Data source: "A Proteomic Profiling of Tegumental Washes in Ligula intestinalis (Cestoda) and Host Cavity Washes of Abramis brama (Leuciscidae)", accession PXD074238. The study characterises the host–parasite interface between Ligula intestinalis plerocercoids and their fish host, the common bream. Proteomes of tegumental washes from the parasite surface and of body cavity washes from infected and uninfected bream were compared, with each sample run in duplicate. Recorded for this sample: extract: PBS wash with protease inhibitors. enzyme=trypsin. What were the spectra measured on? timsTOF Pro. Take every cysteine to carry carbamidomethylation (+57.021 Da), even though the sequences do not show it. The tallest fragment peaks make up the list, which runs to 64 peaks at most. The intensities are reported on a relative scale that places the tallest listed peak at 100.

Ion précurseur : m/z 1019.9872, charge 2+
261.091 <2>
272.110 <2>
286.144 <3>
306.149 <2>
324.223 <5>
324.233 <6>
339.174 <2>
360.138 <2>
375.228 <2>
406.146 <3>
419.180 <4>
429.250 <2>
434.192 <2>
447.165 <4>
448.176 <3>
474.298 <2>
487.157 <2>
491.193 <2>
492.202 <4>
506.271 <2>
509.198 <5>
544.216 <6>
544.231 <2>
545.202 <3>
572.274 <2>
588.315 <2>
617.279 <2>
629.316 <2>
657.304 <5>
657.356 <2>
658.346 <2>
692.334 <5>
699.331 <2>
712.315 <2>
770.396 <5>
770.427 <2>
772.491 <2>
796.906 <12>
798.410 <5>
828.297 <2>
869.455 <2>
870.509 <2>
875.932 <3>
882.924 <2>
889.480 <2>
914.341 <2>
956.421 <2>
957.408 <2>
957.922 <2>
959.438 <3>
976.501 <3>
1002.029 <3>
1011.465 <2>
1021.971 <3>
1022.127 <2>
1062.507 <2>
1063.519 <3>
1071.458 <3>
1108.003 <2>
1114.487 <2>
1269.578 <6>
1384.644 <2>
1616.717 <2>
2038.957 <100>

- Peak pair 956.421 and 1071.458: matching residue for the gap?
  The step is 115.037; aspartate (D) has residue mass 115.027 and matches it.

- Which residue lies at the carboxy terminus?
  R, that is, arginine.

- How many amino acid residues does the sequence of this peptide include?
  Length: 18 residues.

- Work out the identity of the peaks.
  434.192 [y4] | 699.331 [y6] | 956.421 [y8] | 1071.458 [y9] | 1269.578 [y11] | 796.906 [y14 2+] | 447.165 [b4] | 544.216 [b5] | 657.304 [b6] | 770.396 [b7] | 869.455 [b8] | 272.110 [a3] | 1011.465 [precursor-NH3 2+] | 2038.957 [precursor]

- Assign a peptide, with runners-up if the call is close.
    (pyro)-QMGFPIIVVDQEQHGSDR, 0.99

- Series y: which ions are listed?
  y4, y6, y8, y9, y11 and y14.